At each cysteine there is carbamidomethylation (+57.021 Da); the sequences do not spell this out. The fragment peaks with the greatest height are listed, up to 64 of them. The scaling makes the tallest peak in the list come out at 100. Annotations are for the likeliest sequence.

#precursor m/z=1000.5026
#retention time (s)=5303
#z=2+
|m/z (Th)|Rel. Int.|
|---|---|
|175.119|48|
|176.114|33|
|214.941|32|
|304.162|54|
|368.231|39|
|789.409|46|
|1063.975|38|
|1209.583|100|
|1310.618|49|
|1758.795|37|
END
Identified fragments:
ion	m/z
y1	175.119
y2	304.162
y7	789.409
y11	1209.583
y12	1310.618
y16	1758.795
Best candidate: KIGDLYTSFADTAAIEER [highly likely]
Elemental formula: C88H138N22O31 | Mass error: +0.4 ppm | Observed mass: 1998.991 Da | Order not shown by the fragments: K1-I2, G3-Y6, S8-D11, T12-E16

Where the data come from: Origin (species): Microbacterium sp. LEw-1055. Conditions of this sample: strain: Viu22. Digestion of the proteins employed trypsin. The experiment used Q Exactive HF as its mass spectrometer.